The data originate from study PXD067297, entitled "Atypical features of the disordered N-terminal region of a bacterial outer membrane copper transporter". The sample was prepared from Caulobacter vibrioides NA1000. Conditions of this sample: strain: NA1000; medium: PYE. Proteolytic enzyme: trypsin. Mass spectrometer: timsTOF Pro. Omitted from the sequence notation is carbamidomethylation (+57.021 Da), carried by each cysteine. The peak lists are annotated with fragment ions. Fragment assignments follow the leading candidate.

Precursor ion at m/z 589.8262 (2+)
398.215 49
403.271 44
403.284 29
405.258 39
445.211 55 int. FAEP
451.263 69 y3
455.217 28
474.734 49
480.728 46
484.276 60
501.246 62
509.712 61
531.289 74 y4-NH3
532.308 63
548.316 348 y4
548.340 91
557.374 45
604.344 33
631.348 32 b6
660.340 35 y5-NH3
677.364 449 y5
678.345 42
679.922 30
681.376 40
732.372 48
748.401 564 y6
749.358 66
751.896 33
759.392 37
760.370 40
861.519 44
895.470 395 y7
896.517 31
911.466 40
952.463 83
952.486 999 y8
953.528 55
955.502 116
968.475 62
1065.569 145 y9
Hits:
#1 LLGFAEPYLR: 99%
Modified residues: none
Formula: C57H87N13O14
Monoisotopic mass: 1177.6495 Da
Matched intensity: 68%
Bond coverage: 7 of 9
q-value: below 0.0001
Taxon: Caulobacter vibrioides
Observed mass: 1177.638 Da
Order not fixed by the main ion series: Y8-R10